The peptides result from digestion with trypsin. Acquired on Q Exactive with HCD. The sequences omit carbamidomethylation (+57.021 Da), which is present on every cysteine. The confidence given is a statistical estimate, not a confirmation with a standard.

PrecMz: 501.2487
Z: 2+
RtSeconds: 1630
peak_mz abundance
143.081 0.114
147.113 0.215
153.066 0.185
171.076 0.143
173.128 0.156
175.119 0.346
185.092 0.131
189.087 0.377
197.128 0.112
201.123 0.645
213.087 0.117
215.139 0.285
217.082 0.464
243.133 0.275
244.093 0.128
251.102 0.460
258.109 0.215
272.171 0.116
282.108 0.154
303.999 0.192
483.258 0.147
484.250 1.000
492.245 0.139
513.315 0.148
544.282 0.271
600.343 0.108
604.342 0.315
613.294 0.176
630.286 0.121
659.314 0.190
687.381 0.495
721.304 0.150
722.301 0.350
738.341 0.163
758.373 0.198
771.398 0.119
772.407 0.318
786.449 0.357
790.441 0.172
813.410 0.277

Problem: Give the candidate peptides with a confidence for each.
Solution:
#1 STSLEPPDR 0.98

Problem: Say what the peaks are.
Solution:
b2-H2O	171.076
y1	175.119
b2	189.087
b3-H2O	258.109
y4	484.250
precursor-H2O^2	492.245
y5	613.294
y7	813.410

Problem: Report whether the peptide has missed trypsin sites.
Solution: None.